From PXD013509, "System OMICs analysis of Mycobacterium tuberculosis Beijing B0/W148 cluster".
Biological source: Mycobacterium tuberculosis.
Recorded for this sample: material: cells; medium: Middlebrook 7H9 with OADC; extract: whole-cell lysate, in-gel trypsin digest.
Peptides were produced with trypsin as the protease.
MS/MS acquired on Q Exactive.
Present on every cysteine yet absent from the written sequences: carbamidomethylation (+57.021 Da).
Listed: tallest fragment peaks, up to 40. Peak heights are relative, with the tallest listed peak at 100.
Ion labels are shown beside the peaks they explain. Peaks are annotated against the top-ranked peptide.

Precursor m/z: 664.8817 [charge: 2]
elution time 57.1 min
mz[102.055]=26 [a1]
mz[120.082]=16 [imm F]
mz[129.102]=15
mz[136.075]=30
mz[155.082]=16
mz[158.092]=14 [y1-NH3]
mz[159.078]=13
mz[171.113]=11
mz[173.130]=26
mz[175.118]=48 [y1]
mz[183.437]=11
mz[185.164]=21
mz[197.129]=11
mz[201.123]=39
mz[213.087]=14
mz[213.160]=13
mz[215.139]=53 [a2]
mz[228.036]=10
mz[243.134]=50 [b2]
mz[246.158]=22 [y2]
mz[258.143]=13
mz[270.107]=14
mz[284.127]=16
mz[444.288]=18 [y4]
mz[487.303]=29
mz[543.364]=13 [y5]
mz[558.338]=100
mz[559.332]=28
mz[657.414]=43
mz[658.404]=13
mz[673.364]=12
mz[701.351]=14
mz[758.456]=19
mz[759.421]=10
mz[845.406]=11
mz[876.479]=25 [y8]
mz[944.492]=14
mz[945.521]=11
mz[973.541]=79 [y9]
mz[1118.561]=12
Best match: ELLPGEFVVVAR (0.99)
Modifications: none
Elemental formula: C62H101N15O17
Calculated mass: 1327.7500 Da
Error: -0.9 ppm
Explained intensity: 38%
Backbone bonds with an ion: 7 of 11
Protein's organism: Mycobacterium tuberculosis
Precursor neutral mass: 1327.749 Da
Order not fixed by the main ion series: E1-L2, G5-F7